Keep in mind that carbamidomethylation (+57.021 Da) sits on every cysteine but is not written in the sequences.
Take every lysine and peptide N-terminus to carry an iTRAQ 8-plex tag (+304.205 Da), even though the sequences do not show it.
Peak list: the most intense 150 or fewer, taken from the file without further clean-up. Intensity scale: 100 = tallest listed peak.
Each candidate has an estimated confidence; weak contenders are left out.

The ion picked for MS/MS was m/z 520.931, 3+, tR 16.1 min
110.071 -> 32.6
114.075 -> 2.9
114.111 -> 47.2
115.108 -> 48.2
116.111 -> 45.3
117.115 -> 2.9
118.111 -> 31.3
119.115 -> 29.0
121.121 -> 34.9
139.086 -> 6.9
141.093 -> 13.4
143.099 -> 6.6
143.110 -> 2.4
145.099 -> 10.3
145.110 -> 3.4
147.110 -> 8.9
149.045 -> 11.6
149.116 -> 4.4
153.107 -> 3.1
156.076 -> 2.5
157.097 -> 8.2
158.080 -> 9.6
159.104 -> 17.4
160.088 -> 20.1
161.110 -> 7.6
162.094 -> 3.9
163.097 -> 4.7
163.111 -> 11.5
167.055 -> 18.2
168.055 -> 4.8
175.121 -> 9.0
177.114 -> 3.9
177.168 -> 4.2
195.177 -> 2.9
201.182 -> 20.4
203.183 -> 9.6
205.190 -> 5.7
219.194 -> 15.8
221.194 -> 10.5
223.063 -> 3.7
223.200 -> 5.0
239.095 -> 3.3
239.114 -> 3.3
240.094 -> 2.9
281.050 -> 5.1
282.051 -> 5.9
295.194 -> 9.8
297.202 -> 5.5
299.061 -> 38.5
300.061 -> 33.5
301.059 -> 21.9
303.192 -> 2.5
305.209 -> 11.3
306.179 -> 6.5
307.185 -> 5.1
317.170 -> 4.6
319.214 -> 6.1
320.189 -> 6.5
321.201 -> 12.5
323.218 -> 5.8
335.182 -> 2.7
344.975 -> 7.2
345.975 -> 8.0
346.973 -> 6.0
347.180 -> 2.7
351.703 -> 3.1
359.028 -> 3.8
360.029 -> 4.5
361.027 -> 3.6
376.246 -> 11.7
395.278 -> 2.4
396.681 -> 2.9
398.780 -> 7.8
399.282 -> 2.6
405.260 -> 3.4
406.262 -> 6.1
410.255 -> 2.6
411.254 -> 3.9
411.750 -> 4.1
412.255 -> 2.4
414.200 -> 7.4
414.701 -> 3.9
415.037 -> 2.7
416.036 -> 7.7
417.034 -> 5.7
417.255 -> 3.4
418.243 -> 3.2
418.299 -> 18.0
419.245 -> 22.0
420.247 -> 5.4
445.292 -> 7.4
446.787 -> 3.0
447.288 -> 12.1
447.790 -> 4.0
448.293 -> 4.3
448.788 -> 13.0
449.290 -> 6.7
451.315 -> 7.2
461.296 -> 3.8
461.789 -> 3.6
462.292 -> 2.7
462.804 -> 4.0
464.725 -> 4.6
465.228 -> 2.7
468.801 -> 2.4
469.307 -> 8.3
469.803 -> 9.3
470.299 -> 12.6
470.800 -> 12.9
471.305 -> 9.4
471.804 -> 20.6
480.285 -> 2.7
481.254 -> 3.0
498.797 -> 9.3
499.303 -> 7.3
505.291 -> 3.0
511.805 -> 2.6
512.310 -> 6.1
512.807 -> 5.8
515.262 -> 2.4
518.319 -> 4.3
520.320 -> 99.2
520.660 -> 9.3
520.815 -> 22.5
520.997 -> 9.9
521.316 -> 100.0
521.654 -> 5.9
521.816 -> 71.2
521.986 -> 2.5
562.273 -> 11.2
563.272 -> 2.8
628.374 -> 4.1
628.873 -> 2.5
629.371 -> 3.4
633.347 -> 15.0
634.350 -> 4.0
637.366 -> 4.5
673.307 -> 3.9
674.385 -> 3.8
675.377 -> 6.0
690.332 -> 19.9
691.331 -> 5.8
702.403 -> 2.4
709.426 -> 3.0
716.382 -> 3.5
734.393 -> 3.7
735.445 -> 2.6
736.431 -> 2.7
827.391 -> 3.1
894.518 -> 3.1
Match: AAADTHQNCIR, probability 99%
Modified residues: only the fixed ones
Molecular formula: C56[13C]7H105N22[15N]O21S
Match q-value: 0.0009
Precursor neutral mass: 1559.771 Da
Order not fixed by the main ion series: N8-I10
Fragment annotation:
115.108 → reporter ion
114.111 → reporter ion
116.111 → reporter ion
121.121 → reporter ion
110.071 → immonium H
118.111 → reporter ion
119.115 → reporter ion
690.332 → y5
633.347 → b4
447.288 → b2
376.246 → b1
305.209 → tag ion
562.273 → y4
175.121 → y1
414.200 → y6++
691.331 → y5 isotope
464.725 → y7++
448.293 → b2 isotope
518.319 → b3
634.350 → b4 isotope
673.307 → y5-NH3
414.701 → y6++ isotope
734.393 → b5
716.382 → b5-H2O
827.391 → y6
117.115 → reporter ion
563.272 → y4 isotope
465.228 → y7++ isotope
515.262 → parent-NH3+++

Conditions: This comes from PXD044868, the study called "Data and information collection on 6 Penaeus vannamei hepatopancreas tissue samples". Source organism: Penaeus vannamei. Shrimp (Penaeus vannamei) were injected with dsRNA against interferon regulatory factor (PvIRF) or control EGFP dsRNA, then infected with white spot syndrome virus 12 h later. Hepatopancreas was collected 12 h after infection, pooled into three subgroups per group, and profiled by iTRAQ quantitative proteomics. Sample details: material: hepatopancreas; treatment: white spot syndrome virus infection; time: 12 h post infection. Proteins were digested with trypsin. MS used: Q Exactive HF.